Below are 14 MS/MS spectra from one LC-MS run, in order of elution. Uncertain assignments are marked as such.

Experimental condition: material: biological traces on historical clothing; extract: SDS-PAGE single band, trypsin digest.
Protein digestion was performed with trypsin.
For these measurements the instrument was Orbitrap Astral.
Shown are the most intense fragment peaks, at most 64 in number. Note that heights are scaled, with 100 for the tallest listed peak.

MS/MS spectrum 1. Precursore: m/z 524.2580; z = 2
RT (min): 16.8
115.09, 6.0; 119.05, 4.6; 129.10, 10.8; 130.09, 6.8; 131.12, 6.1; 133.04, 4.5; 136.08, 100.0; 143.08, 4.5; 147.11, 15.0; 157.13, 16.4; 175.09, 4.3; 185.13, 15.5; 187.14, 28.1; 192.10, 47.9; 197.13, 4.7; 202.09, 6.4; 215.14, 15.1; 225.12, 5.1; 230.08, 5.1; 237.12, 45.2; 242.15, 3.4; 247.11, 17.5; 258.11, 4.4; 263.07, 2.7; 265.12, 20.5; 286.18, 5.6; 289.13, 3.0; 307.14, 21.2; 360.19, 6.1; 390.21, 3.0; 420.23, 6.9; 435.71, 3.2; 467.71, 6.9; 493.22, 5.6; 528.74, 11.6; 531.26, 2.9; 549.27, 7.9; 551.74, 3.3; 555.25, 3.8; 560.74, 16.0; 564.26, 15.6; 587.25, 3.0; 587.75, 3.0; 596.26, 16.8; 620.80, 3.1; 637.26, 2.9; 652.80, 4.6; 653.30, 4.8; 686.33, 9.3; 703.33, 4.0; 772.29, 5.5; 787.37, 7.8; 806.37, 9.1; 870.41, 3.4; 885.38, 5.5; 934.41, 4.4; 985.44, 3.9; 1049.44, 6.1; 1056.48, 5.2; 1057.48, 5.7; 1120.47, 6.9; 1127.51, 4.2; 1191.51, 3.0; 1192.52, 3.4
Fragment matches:
y1: 147.11
y3: 390.21
y7: 806.37
y8: 934.41
y8++: 467.71
b2: 242.15
y1-H2O: 129.10
y1-NH3: 130.09
b2-NH3: 225.12
Top hit: LQDATEWGK (0.90)
Monoisotopic mass: 1046.5033 Da
Precursor error: -1.7 ppm
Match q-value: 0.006
Residues the ladder does not order: D3-E6, W7-G8
Probably mixed in: YTLAADM[Oxidation]THEIC[Carbamidomethyl]K (3+), giving b2 265.12, y2 307.14, y3 420.23, y4 549.27, y5 686.33, y6 787.37, y8 1049.44, y9 1120.47, y10 1191.51

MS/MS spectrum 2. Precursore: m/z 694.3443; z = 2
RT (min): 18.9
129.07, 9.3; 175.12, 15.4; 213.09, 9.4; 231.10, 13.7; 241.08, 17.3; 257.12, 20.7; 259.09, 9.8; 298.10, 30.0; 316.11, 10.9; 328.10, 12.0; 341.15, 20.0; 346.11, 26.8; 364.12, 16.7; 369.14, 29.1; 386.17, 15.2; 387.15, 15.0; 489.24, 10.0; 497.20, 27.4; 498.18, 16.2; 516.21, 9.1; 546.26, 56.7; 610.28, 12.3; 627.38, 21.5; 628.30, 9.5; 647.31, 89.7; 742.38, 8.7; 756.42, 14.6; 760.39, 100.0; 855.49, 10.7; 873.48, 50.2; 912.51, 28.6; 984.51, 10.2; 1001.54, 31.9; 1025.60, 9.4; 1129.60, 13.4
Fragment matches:
y1: 175.12
y5: 489.24
y6: 546.26
y7: 647.31
y8: 760.39
y9: 873.48
y10: 1001.54
y12: 1129.60
b2: 259.09
b3: 316.11
b4: 387.15
y8-H2O: 742.38
y10-NH3: 984.51
b2-H2O: 241.08
b3-H2O: 298.10
b4-H2O: 369.14
b5-H2O: 497.20
b5-NH3: 498.18
b6-H2O: 610.28
a2: 231.10
int(GA): 129.07
int(GAQ): 257.12
int(EGAQ): 386.17
Top hit: EEGAQLLTGGGAER (0.99)
Monoisotopic mass: 1386.6739 Da
Precursor error: +0.1 ppm
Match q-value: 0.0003
Residues the ladder does not order: G10-E13

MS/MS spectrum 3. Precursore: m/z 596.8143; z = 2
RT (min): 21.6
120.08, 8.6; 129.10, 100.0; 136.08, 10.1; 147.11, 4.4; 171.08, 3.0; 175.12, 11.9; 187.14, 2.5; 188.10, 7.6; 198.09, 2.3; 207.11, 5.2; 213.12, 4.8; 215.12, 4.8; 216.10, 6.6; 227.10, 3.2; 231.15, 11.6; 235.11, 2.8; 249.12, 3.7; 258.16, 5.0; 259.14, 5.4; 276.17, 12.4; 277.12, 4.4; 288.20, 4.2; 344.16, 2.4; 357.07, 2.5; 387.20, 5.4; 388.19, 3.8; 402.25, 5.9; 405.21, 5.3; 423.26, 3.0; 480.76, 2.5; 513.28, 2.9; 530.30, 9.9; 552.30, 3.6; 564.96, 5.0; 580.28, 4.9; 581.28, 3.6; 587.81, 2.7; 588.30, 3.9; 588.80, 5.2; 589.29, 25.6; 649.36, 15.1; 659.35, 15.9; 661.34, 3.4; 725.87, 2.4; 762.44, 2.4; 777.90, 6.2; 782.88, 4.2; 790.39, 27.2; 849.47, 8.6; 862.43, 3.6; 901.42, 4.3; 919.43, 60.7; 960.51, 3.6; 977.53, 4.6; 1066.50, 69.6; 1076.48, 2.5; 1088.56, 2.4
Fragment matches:
y1: 147.11
y3: 423.26
y4: 552.30
y5: 649.36
y6: 762.44
y7: 849.47
y8: 977.53
b2: 216.10
b3: 344.16
y1-H2O: 129.10
y8-NH3: 960.51
b2-H2O: 198.09
a2: 188.10
p-H2O++: 587.81
p-NH3++: 588.30
immonium Y: 136.08
p-NH3++ isotope: 588.80
Top hit: NTQSLPEYLK (0.90)
Monoisotopic mass: 1191.6136 Da
Precursor error: +0.4 ppm
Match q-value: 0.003
Residues the ladder does not order: N1-T2, Y8-L9

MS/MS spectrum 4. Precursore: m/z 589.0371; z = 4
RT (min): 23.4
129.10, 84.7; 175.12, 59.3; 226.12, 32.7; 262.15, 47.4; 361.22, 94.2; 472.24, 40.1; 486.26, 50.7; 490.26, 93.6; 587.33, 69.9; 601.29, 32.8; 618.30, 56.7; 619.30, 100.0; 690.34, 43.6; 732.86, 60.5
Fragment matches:
y1: 175.12
y2: 262.15
y3: 361.22
y4: 490.26
y5: 619.30
y6: 690.34
b4: 486.26
b11++: 618.30
y5-H2O: 601.29
Top hit: IDKELDAANHQIDEAAEEVSR (0.45); alternatively IDKELDAANHQLDEAAEEVSR (0.45)
The I/L forms fit the peaks equally well.

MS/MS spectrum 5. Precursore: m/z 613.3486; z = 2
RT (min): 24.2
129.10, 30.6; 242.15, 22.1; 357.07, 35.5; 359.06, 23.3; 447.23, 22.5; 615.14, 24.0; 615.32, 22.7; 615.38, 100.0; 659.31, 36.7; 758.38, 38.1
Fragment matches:
y4: 447.23
y6: 659.31
y7: 758.38
b3: 242.15
Top hit: AGILIVPDSGQR (0.90)
Monoisotopic mass: 1224.6826 Da
Precursor error: +0.0 ppm
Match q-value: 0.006
Residues the ladder does not order: A1-I3, P7-D8, S9-R12

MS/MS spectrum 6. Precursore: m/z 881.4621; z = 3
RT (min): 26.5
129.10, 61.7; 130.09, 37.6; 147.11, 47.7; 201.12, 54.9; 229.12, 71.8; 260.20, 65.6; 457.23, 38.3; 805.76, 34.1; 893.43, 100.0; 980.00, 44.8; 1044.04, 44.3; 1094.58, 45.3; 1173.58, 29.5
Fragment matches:
y1: 147.11
y2: 260.20
y8: 893.43
y17++: 980.00
y18++: 1044.04
b2: 229.12
b4: 457.23
y1-H2O: 129.10
y1-NH3: 130.09
a2: 201.12
Top hit: VELDVKFDFDKSVVKPNSYGDIK (0.90)
Monoisotopic mass: 2641.3639 Da
Precursor error: +0.2 ppm
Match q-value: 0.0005
Residues the ladder does not order: V1-E2, L3-D4, F7-K15, P16-D21

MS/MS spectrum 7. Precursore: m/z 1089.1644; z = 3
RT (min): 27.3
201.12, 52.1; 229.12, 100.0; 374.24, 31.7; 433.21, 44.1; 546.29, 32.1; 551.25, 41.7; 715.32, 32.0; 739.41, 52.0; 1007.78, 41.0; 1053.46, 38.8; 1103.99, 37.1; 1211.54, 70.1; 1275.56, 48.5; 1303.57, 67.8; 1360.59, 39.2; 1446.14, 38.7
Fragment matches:
y3: 374.24
y6: 739.41
y9++: 551.25
y13++: 715.32
y25++: 1303.57
y26++: 1360.59
b2: 229.12
b4: 433.21
b5: 546.29
a2: 201.12
Top hit: VEFGLNGGATNTDFIDNAGGVDC[Carbamidomethyl]SDHEVNIK (0.90)
Monoisotopic mass: 3264.4629 Da
Precursor error: +2.6 ppm
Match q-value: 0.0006
Residues the ladder does not order: V1-E2, F3-G4, G7-A18, G19-D22, C23-D25, H26-V28, N29-K31

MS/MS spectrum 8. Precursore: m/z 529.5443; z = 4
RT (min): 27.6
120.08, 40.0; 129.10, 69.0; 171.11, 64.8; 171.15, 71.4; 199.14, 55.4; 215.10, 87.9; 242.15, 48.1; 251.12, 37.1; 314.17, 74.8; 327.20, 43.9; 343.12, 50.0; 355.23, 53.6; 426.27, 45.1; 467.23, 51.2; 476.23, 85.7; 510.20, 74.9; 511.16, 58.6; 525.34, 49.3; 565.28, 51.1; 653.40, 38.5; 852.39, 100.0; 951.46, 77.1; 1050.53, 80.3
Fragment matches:
y5: 565.28
y8: 852.39
y9: 951.46
y9++: 476.23
y10: 1050.53
b2: 171.11
b3: 242.15
b4: 355.23
b6: 525.34
b8: 653.40
y1-H2O: 129.10
y9-H2O++: 467.23
int(VV-CO): 171.15
int(VV): 199.14
int(VD): 215.10
int(VDV): 314.17
Top hit: VAALVAAGVDVVVVDTAHGHSK (0.90)
Monoisotopic mass: 2114.1484 Da
Precursor error: -0.1 ppm
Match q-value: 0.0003
Residues the ladder does not order: V1-A2, V5-A6, A7-G8, V9-V12, D15-A17, H18-K22

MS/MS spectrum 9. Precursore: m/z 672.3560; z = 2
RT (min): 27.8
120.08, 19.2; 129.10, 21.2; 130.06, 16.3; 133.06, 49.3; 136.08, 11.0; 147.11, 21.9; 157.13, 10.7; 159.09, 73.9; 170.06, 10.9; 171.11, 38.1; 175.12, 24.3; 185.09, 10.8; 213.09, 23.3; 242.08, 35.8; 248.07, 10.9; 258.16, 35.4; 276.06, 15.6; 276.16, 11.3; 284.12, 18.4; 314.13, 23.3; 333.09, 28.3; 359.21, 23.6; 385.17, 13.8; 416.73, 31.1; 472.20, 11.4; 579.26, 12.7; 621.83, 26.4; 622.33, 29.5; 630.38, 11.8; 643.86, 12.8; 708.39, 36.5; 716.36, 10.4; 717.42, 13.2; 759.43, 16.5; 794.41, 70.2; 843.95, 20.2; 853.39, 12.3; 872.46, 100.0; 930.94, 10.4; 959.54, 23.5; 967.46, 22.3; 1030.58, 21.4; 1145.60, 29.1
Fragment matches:
y1: 147.11
y2: 276.16
y5: 630.38
y6: 759.43
y8: 959.54
y9: 1030.58
y10: 1145.60
y11++: 621.83
b3: 314.13
b4: 385.17
b5: 472.20
y1-H2O: 129.10
a2: 171.11
int(PDA): 284.12
y11++ isotope: 622.33
Top hit: TPDASIEQLLEK (0.99)
Monoisotopic mass: 1342.6980 Da
Precursor error: -0.4 ppm
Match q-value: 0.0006
Residues the ladder does not order: Q8-L10

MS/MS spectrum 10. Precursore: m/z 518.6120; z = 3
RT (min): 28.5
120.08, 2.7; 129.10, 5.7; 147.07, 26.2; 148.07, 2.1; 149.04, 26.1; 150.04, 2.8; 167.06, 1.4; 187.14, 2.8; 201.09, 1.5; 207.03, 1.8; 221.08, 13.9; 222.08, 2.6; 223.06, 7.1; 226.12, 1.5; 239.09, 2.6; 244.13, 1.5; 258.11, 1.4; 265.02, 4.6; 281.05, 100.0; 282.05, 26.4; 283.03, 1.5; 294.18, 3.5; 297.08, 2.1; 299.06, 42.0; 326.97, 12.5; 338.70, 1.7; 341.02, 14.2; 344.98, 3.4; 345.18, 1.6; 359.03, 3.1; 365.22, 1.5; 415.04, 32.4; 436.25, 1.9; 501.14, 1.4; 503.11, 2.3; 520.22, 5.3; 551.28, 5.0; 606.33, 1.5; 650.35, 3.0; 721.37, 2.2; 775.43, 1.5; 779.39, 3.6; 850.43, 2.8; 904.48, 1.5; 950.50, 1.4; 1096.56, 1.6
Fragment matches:
y2: 294.18
y3: 365.22
y4: 436.25
y5: 551.28
y6: 650.35
y7: 779.39
y8: 850.43
y10: 1096.56
b7: 775.43
b8: 904.48
y1-H2O: 129.10
a2: 187.14
immonium F: 120.08
Top hit: LTDKFVAEVDAAFK (0.90)
Monoisotopic mass: 1552.8137 Da
Precursor error: +0.3 ppm
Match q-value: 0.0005
Residues the ladder does not order: L1-K4, F5-V6, F13-K14

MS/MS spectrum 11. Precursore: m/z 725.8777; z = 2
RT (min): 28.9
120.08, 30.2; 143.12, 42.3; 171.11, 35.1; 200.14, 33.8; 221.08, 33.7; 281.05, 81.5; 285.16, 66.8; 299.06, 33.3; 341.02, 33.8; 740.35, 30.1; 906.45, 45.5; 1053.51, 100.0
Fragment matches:
y8: 906.45
y9: 1053.51
b2: 171.11
b3: 285.16
a2: 143.12
immonium F: 120.08
Top hit: GLNIFNSSC[Carbamidomethyl]VLAR (0.90)
Monoisotopic mass: 1449.7398 Da
Precursor error: +0.7 ppm
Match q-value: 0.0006
Residues the ladder does not order: G1-L2, N6-R13

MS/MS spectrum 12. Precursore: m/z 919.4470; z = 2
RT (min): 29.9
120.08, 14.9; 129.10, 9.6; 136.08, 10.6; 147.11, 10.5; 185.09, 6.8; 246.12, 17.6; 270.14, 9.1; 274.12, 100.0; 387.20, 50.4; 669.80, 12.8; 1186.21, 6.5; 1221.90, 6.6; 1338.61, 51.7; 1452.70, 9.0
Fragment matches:
y1: 147.11
y12: 1338.61
y12++: 669.80
b2: 274.12
b3: 387.20
y1-H2O: 129.10
a2: 246.12
int(PS): 185.09
immonium F: 120.08
Top hit: SWILPSSESEFEEGIK (0.90)
Monoisotopic mass: 1836.8782 Da
Precursor error: +0.7 ppm
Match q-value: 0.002
Residues the ladder does not order: S1-W2, P5-I15

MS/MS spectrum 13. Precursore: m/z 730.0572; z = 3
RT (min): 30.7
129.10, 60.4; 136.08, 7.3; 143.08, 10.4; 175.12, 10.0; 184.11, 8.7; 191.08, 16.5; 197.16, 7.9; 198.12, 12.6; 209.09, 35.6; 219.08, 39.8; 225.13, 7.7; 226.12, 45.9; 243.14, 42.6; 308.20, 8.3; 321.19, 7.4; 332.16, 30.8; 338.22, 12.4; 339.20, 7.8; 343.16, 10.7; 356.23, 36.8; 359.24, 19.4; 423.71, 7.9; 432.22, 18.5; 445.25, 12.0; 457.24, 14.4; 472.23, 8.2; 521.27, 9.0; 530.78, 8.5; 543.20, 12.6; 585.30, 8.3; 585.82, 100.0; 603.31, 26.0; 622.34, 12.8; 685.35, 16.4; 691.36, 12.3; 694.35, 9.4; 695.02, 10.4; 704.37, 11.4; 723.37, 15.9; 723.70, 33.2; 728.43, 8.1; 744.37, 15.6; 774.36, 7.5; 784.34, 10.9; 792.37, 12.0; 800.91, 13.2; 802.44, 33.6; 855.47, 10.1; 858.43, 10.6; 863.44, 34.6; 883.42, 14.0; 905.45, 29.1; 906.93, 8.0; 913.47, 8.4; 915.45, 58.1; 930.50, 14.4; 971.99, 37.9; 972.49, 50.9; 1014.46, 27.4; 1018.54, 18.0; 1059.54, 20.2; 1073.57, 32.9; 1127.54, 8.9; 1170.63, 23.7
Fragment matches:
y1: 175.12
y7: 863.44
y7++: 432.22
y9: 1073.57
y10: 1170.63
y10++: 585.82
b7: 792.37
b8: 905.45
b9: 1018.54
y7-NH3++: 423.71
b7-H2O: 774.36
int(LPP): 308.20
immonium Y: 136.08
Top hit: YLGHSSFILPPLPNTQFTR (0.45); alternatively YLGHSSFLLPPLPNTQFTR (0.45)
The I/L forms fit the peaks equally well.
Probably mixed in: NKLNDLEDALQQAKEDLAR (3+), giving b2 243.14, b3 356.23, y3 359.24, b5 585.30, y5 603.31, y7 802.44, y8 930.50

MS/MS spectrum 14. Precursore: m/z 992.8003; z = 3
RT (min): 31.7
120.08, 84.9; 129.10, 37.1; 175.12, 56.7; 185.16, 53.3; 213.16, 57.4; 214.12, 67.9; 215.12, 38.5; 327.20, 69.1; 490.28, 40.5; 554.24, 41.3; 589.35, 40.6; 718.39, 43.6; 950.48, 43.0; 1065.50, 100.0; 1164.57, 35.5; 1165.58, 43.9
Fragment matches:
y1: 175.12
y4: 490.28
y5: 589.35
y6: 718.39
y8: 950.48
y9: 1065.50
y10: 1164.57
b2: 213.16
a2: 185.16
immonium F: 120.08
y10 isotope: 1165.58
Top hit: LVEAQSNM[Oxidation]AM[Oxidation]LTTFNEVDMTEVMALR (0.90)
Monoisotopic mass: 2975.3749 Da
Precursor error: +1.4 ppm
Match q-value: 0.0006
Residues the ladder does not order: L1-V2, E3-E16, M19-T20, M23-L25